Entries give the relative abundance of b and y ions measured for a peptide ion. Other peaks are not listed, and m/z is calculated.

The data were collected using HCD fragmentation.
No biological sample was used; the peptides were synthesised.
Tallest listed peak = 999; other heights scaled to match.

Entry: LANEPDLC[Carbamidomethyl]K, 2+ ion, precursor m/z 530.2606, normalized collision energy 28
147.11;140 [y(1)]
185.13;380 [b(2)]
299.17;150 [b(3)]
307.14;120 [y(2)]
316.66;40 [y(5)²⁺]
420.23;70 [y(3)]
428.21;120 [b(4)]
438.20;80 [y(7)²⁺]
473.72;30 [y(8)²⁺]
535.25;40 [y(4)]
632.31;999 [y(5)]
640.29;20 [b(6)]
761.35;150 [y(6)]
875.39;739 [y(7)]
946.43;330 [y(8)]

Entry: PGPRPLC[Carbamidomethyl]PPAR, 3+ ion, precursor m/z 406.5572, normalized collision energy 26
155.08;80 [b(2)]
175.12;40 [y(1)]
220.63;90 [y(4)²⁺]
300.65;10 [y(5)²⁺]
309.69;30 [b(6)²⁺]
343.21;100 [y(3)]
389.71;200 [b(7)²⁺]
408.24;20 [b(4)]
438.23;10 [b(8)²⁺]
440.26;400 [y(4)]
483.77;10 [y(8)²⁺]
532.30;500 [y(9)²⁺]
560.81;999 [y(10)²⁺]
600.29;30 [y(5)]
618.37;60 [b(6)]
778.40;30 [b(7)]
810.43;30 [y(7)]

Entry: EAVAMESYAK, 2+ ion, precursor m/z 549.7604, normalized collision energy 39
147.11;699 [y(1)]
201.09;999 [b(2)]
218.15;679 [y(2)]
300.16;190 [b(3)]
371.19;270 [b(4)]
381.21;420 [y(3)]
468.25;639 [y(4)]
597.29;509 [y(5)]
728.33;539 [y(6)]
799.37;679 [y(7)]
898.43;110 [y(8)]

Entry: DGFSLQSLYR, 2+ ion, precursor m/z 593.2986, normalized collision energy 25
173.06;50 [b(2)]
175.12;110 [y(1)]
320.12;300 [b(3)]
333.68;20 [y(5)²⁺]
338.18;210 [y(2)]
390.22;40 [y(6)²⁺]
407.16;180 [b(4)]
433.74;30 [y(7)²⁺]
451.27;110 [y(3)]
507.27;190 [y(8)²⁺]
520.24;70 [b(5)]
538.30;529 [y(4)]
648.30;50 [b(6)]
666.36;819 [y(5)]
735.33;20 [b(7)]
779.44;420 [y(6)]
866.47;999 [y(7)]
1013.54;30 [y(8)]

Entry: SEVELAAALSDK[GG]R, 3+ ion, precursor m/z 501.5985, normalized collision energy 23
175.12;20 [y(1)]
209.13;50 [y(2)²⁺]
217.08;639 [b(2)]
310.16;50 [y(4)²⁺]
316.15;110 [b(3)]
366.70;110 [y(5)²⁺]
402.22;70 [y(6)²⁺]
417.26;110 [y(2)]
437.74;60 [y(7)²⁺]
445.19;50 [b(4)]
473.26;150 [y(8)²⁺]
529.80;190 [y(9)²⁺]
532.28;150 [y(3)]
558.28;30 [b(5)]
594.32;350 [y(10)²⁺]
619.32;549 [y(4)]
629.31;80 [b(6)]
643.86;999 [y(11)²⁺]
700.35;130 [b(7)]
708.38;50 [y(12)²⁺]
732.40;240 [y(5)]
771.39;340 [b(8)]
803.44;160 [y(6)]
874.47;130 [y(7)]
945.51;70 [y(8)]
1058.60;30 [y(9)]

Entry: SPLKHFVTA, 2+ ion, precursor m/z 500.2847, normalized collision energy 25
185.09;120 [b(2)]
191.10;999 [y(2)]
290.17;60 [y(3)]
298.18;70 [b(3)]
355.70;170 [b(6)²⁺]
405.24;739 [b(7)²⁺]
408.24;90 [y(7)²⁺]
426.27;60 [b(4)]
437.24;20 [y(4)]
455.76;989 [b(8)²⁺]
456.77;280 [y(8)²⁺]
563.33;60 [b(5)]
574.30;70 [y(5)]
702.39;100 [y(6)]
710.40;250 [b(6)]
809.47;949 [b(7)]
815.48;150 [y(7)]
910.51;20 [b(8)]
912.53;10 [y(8)]

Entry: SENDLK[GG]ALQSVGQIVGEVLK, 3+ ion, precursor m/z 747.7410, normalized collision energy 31
147.11;140 [y(1)]
217.08;220 [b(2)]
260.20;110 [y(2)]
331.12;60 [b(3)]
446.15;190 [b(4)]
545.33;270 [y(5)]
559.24;150 [b(5)]
600.80;70 [b(10)²⁺]
644.40;470 [y(6)]
757.48;360 [y(7)]
801.37;150 [b(6)]
841.99;130 [y(15)²⁺]
872.41;180 [b(7)]
885.54;200 [y(8)]
942.56;999 [y(9)]
985.49;170 [b(8)]
1013.07;80 [y(18)²⁺]
1041.63;130 [y(10)]
1128.66;260 [y(11)]

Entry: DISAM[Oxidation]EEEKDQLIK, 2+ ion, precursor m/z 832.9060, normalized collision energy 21
147.11;330 [y(1)]
229.12;100 [b(2)]
260.20;270 [y(2)]
316.15;60 [b(3)]
373.28;80 [y(3)]
387.19;50 [b(4)]
501.34;430 [y(4)]
534.22;50 [b(5)]
616.37;120 [y(5)]
639.82;110 [y(10)²⁺]
646.77;250 [b(11)²⁺]
663.27;80 [b(6)]
675.33;290 [y(11)²⁺]
703.31;320 [b(12)²⁺]
718.85;999 [y(12)²⁺]
744.46;210 [y(6)]
759.85;140 [b(13)²⁺]
775.39;669 [y(13)²⁺]
792.31;50 [b(7)]
873.50;120 [y(7)]
921.35;140 [b(8)]
1002.55;100 [y(8)]
1049.45;30 [b(9)]
1131.59;150 [y(9)]
1164.47;280 [b(10)]
1278.62;90 [y(10)]
1292.53;100 [b(11)]
1349.66;40 [y(11)]
1405.62;200 [b(12)]
1436.69;70 [y(12)]
1518.70;190 [b(13)]

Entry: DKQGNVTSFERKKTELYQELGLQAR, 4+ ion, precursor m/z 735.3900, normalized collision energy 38
175.12;380 [y(1)]
244.13;270 [b(2)]
246.16;100 [y(2)]
329.21;20 [y(6)²⁺]
372.19;200 [b(3)]
374.21;160 [y(3)]
429.21;20 [b(4)]
487.30;130 [y(4)]
543.25;30 [b(5)]
544.32;999 [y(5)]
642.32;20 [b(6)]
657.40;559 [y(6)]
761.39;30 [b(19)³⁺]
786.45;460 [y(7)]
810.43;30 [b(14)²⁺]
837.45;20 [y(21)³⁺]
856.46;30 [y(22)³⁺]
874.95;40 [b(15)²⁺]
898.47;80 [b(23)³⁺]
914.51;270 [y(8)]
931.49;40 [b(16)²⁺]
1013.02;30 [b(17)²⁺]
1077.57;130 [y(9)]
1098.59;30 [y(18)²⁺]
1149.12;50 [y(19)²⁺]
1190.65;30 [y(10)]

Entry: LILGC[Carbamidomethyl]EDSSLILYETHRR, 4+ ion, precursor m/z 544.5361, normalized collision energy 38
175.12;390 [y(1)]
227.18;410 [b(2)]
234.64;30 [y(3)²⁺]
285.17;80 [y(4)²⁺]
331.22;20 [y(2)]
340.26;50 [b(3)]
349.69;40 [y(5)²⁺]
397.28;30 [b(4)]
431.22;280 [y(6)²⁺]
468.28;30 [y(3)]
487.76;599 [y(7)²⁺]
544.30;999 [y(8)²⁺]
557.31;30 [b(5)]
569.33;60 [y(4)]
600.85;330 [y(9)²⁺]
644.36;320 [y(10)²⁺]
686.35;60 [b(6)]
687.88;420 [y(11)²⁺]
698.37;30 [y(5)]
745.39;230 [y(12)²⁺]
809.91;130 [y(13)²⁺]
861.43;70 [y(6)]
889.93;50 [y(14)²⁺]
918.44;170 [y(15)²⁺]
974.52;50 [y(7)]

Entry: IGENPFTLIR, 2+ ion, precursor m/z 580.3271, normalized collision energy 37
171.11;220 [b(2)]
175.12;210 [y(1)]
288.20;110 [y(2)]
300.16;110 [b(3)]
373.73;180 [y(6)²⁺]
401.29;110 [y(3)]
414.20;40 [b(4)]
502.33;280 [y(4)]
649.40;240 [y(5)]
746.46;999 [y(6)]
860.50;240 [y(7)]
872.45;10 [b(8)]
989.54;70 [y(8)]
1046.56;360 [y(9)]

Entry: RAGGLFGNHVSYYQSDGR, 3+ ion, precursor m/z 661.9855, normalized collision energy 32
175.12;30 [y(1)]
232.14;340 [y(2)]
347.17;20 [y(3)]
434.20;50 [y(4)]
455.27;60 [b(5)]
455.74;669 [b(9)²⁺]
505.27;140 [b(10)²⁺]
548.79;130 [b(11)²⁺]
562.26;90 [y(5)]
602.34;60 [b(6)]
606.28;40 [y(10)²⁺]
630.32;30 [b(12)²⁺]
659.36;110 [b(7)]
711.85;20 [b(13)²⁺]
725.32;170 [y(6)]
773.41;829 [b(8)]
775.88;10 [b(14)²⁺]
876.91;20 [b(16)²⁺]
888.38;190 [y(7)]
910.46;120 [b(9)]
975.42;999 [y(8)]
1009.53;20 [b(10)]
1074.49;220 [y(9)]
1211.54;10 [y(10)]

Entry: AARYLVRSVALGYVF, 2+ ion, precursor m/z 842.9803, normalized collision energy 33
265.15;400 [y(2)]
299.18;400 [b(3)]
629.37;200 [b(12)²⁺]
710.91;999 [b(13)²⁺]
760.44;799 [b(14)²⁺]
1386.78;400 [y(12)]

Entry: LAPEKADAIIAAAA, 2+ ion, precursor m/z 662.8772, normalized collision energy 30
161.09;340 [y(2)]
185.13;380 [b(2)]
232.13;130 [y(3)]
303.17;90 [y(4)]
363.20;50 [b(7)²⁺]
398.71;140 [b(8)²⁺]
411.22;30 [b(4)]
416.25;40 [y(5)]
455.26;929 [b(9)²⁺]
511.80;719 [b(10)²⁺]
539.32;30 [b(5)]
547.32;559 [b(11)²⁺]
570.82;40 [y(12)²⁺]
582.83;80 [b(12)²⁺]
610.36;40 [b(6)]
725.38;320 [b(7)]
796.42;380 [b(8)]
909.50;999 [b(9)]
1022.59;160 [b(10)]
1093.63;110 [b(11)]
1140.63;50 [y(12)]
1164.66;60 [b(12)]